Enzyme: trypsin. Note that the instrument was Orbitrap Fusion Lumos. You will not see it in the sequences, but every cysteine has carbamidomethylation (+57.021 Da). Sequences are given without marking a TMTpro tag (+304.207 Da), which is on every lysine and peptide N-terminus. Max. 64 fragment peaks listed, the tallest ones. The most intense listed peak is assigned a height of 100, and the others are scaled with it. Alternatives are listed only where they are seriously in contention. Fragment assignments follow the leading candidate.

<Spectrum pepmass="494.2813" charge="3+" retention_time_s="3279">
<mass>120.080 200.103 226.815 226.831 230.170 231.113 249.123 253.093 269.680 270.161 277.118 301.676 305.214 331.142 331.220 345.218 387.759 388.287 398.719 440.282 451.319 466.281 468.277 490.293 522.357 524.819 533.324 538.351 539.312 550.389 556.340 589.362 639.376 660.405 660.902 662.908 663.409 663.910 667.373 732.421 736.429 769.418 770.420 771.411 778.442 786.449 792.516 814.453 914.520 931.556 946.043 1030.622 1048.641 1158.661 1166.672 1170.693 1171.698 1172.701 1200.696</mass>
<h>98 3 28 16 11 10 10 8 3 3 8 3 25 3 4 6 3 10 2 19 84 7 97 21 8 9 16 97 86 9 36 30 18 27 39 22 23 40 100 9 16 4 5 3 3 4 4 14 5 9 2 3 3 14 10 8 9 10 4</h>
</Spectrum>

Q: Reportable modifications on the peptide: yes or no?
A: No, none to report.

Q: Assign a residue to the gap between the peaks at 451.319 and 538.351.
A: For a gap of 87.032, the match is serine (S), with residue mass 87.032.

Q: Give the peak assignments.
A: 451.32 y1, 538.35 y2, 269.68 y2^2, 468.28 b1, 539.31 b2, 667.37 b3, 440.28 a1, 639.38 a3, 200.10 AQ internal, 249.12 FE-CO internal, 277.12 FE internal, 120.08 immonium F, 305.21 tag ion

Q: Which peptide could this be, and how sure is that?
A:
1. YAQFESK [99%]

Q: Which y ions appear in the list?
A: y1 and y2.

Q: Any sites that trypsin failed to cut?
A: No missed cleavages.